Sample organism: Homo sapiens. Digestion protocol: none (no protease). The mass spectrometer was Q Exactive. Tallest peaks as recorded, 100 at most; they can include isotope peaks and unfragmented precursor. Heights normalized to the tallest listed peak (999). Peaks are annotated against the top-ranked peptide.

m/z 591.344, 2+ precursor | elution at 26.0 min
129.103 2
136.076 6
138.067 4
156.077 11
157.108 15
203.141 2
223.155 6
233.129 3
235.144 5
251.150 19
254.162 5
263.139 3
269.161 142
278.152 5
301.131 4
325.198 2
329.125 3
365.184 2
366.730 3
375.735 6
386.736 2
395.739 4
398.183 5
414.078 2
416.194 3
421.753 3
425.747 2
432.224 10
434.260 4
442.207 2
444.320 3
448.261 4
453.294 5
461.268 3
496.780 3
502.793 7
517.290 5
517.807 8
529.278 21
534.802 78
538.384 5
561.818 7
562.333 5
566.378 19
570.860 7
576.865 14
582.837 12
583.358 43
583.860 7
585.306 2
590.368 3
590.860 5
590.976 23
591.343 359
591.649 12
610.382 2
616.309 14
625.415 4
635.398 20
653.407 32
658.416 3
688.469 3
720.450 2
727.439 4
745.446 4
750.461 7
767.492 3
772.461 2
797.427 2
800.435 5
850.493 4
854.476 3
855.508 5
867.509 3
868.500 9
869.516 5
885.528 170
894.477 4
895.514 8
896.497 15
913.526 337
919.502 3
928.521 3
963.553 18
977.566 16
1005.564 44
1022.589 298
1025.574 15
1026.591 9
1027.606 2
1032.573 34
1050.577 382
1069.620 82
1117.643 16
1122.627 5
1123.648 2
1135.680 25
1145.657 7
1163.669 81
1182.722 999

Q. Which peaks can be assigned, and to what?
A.
269.161  y2
432.224  y3
529.278  y4
616.309  y5
800.435  y7
928.521  y8
1025.574  y9
254.162  b2
453.294  b4
566.378  b5
653.407  b6
750.461  b7
375.735  b7^2
913.526  b8
1050.577  b9
251.150  y2-H2O
635.398  b6-H2O
366.730  b7-H2O^2
895.514  b8-H2O
896.497  b8-NH3
448.261  b8-H2O^2
1032.573  b9-H2O
538.384  a5
625.415  a6
885.528  a8
1022.589  a9
591.343  prec^2
398.183  internal-PYH
136.076  Y immonium

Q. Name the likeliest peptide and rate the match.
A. RPKAISPYHL
Estimated confidence: 0.99

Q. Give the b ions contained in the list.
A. b2, b4, b5, b6, b7, b8 and b9.

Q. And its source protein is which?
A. Nucleotidyltransferase MB21D2 (MB21D2, Q8IYB1), residues 323 to 332.